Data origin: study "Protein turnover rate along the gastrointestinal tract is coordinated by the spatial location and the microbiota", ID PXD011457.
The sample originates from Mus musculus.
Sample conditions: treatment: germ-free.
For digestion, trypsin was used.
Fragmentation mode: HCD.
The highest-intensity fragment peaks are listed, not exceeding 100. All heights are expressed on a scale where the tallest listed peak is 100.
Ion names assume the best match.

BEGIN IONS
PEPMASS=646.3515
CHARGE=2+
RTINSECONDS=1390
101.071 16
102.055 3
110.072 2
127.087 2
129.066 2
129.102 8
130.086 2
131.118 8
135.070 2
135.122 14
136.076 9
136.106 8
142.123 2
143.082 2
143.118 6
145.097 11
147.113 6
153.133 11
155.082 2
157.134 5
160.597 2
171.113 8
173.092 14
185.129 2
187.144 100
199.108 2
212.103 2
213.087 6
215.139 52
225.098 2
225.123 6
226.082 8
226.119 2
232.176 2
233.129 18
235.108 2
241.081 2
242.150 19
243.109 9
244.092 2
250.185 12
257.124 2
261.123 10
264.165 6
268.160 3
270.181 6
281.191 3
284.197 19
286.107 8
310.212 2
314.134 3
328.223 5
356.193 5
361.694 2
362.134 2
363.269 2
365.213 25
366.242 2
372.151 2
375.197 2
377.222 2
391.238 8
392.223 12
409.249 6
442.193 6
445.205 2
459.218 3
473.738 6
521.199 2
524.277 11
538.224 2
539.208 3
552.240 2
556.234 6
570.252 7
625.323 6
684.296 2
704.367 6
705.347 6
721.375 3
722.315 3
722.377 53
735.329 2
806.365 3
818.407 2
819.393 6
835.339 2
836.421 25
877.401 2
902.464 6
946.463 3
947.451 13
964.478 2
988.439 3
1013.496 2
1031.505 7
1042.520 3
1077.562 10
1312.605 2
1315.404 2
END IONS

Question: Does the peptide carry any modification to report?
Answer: Yes, record a heavy SILAC label on K11.

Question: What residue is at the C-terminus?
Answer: Lysine, K.

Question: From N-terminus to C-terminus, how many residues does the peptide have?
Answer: The peptide has 11 residues.

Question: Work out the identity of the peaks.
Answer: y1 +K[Label:13C(6)] (153.133), y2 +Q (281.191), y3 +Q (409.249), y4 +D (524.277), y5 +T (625.323), y6 +P (722.377), y6^2 (361.694), y7 +N (836.421), y8 +Q (964.478), y9 +I (1077.562), b2 +TI (215.139), b3 +I (328.223), y1-H2O (135.122), y1-NH3 (136.106), y2-NH3 (264.165), y3-H2O (391.238), y3-NH3 (392.223), y6-H2O (704.367), y6-NH3 (705.347), y7-H2O (818.407), y7-NH3 (819.393), y8-H2O (946.463), y8-NH3 (947.451), y8-H2O^2 (473.738), b3-H2O (310.212), a2 (187.144), int. PT-CO (171.113), int. PT (199.108), int. NP (212.103), int. IQ (242.150), int. QN (243.109), int. DQ (244.092), int. QQ (257.124), int. PTD (314.134), int. IQN (356.193), int. DQQ (372.151), int. PTDQ (442.193), int. PTDQQ (570.252), imm Q (101.071)

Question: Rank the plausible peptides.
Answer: TIIQNPTDQQK[Label:13C(6)]
Confidence: 99%
Runners-up: none

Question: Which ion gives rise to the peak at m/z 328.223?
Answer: You are looking at b3 at m/z 328.223, which corresponds to the first 3 residues (TII), charge 1+.

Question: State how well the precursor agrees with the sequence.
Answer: With a calculated m/z of 646.3510, the error comes to +0.7 ppm.

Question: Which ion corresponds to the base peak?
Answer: The identity of the m/z 187.144 peak is a2: the first 2 residues (TI), charge 1+, minus CO.

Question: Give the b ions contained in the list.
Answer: b2 and b3.